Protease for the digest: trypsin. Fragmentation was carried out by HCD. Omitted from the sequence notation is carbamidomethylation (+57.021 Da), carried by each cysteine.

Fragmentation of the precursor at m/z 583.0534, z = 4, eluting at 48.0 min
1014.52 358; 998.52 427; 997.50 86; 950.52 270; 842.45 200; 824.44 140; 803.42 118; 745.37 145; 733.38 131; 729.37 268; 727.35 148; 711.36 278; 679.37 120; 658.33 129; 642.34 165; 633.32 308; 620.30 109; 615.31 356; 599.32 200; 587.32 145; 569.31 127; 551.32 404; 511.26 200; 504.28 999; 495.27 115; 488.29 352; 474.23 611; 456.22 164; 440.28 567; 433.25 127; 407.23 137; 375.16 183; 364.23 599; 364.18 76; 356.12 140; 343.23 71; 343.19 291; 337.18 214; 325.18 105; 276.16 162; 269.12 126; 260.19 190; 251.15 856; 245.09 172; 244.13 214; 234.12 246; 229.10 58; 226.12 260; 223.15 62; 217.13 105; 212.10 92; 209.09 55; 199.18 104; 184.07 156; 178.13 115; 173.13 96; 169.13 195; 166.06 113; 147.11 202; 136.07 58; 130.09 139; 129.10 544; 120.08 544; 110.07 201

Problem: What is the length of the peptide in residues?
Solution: It contains 20 residues.

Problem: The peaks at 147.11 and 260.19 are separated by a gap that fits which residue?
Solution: The step is 113.08; leucine or isoleucine (L/I) has residue mass 113.08 and matches it.

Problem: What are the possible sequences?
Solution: LHLMFSLMDKVPNGIEPM(+15.99)LK
Match confidence: high

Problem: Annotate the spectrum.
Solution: 147.11: y_1 | 260.19: y_2 | 407.23: y_3 | 504.28: y_4 | 633.32: y_5 | 803.42: y_7 | 1014.52: y_9 | 251.15: b_2 | 364.23: b_3 | 495.27: b_4 | 642.34: b_5 | 729.37: b_6 | 842.45: b_7 | 129.10: y_1-H2O | 130.09: y_1-NH3 | 343.23: y_3-CH4SO | 440.28: y_4-CH4SO | 615.31: y_5-H2O | 950.52: y_9-CH4SO | 997.50: y_9-NH3 | 711.36: b_6-H2O | 824.44: b_7-H2O | 223.15: a_2 | 212.10: PN internal | 244.13: DK internal | 245.09: PM(+15.99) internal | 269.12: PNG internal | 343.19: DKV internal | 375.16: MDK internal | 474.23: MDKV internal | 110.07: imm H | 120.08: imm F

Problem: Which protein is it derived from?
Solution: Cullin-5 (CUL5, Q93034), residues 293 to 312.

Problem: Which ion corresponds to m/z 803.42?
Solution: m/z 803.42 is identified as y_7, representing the last 7 residues (GIEPMLK), charge 1+.

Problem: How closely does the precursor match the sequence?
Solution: The expected m/z is 583.0584, making the error -8.5 ppm.